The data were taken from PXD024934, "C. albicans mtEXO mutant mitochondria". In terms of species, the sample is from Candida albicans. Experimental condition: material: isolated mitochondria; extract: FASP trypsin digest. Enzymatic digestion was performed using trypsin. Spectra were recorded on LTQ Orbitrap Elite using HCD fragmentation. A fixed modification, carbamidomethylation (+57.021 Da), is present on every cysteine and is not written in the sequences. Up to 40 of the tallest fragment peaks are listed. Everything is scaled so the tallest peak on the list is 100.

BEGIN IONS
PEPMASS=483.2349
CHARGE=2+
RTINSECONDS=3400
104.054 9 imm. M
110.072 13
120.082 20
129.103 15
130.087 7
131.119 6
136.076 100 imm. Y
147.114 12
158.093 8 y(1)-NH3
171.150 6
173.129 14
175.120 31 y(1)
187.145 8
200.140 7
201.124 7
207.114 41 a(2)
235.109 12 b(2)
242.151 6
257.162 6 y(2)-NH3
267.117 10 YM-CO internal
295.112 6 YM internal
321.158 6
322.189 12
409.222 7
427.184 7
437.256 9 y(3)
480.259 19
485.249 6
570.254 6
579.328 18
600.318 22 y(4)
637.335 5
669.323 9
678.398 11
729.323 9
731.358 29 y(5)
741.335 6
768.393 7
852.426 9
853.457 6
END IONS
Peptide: AYMYYVR (confidence 99%)
Modifications: none
Chemical formula: C46H64N10O11S
Calculated mass: 964.4477 Da
Mass error: +7.8 ppm
Intensity explained: 52%
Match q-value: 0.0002
Source protein: Small ribosomal subunit protein uS4m (CAALFM_CR04140WA, Q5A6Q6)
Organism: Candida albicans
Precursor neutral mass: 964.455 Da
Order not fixed by the main ion series: A1-Y2, Y5-V6
Another precursor seems to contribute: KNPDDVVVVAAYR (3+), giving 409.222 is y(3); 480.259 is y(4); 570.254 is b(5); 579.328 is y(5); 669.323 is b(6); 678.398 is y(6); 768.393 is b(7)